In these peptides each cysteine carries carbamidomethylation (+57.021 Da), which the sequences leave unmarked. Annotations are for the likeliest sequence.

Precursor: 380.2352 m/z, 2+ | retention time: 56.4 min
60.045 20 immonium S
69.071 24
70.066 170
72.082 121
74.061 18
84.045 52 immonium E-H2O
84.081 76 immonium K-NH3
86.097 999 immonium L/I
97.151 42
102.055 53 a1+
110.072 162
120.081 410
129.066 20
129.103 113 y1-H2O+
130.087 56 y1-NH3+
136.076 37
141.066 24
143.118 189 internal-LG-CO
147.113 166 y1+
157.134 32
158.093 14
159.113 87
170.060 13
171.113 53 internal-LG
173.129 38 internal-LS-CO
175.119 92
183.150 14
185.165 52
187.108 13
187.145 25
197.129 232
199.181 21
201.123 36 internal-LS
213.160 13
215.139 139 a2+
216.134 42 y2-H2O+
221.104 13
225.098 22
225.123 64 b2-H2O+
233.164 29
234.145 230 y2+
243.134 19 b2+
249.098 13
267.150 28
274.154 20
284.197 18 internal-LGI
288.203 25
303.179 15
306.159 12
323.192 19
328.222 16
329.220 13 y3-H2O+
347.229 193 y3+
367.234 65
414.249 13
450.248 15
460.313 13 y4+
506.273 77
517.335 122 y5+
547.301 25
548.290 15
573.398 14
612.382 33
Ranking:
- ELGILSK	0.98
Theoretical neutral mass: 758.4538 Da; Matched intensity: 56%; Bond coverage: 5 of 6; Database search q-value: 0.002

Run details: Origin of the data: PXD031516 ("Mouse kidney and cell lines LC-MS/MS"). Organism(s): Mus musculus. The sample: genotype: wild type. Protein cleavage by trypsin. Peptides were fragmented with HCD.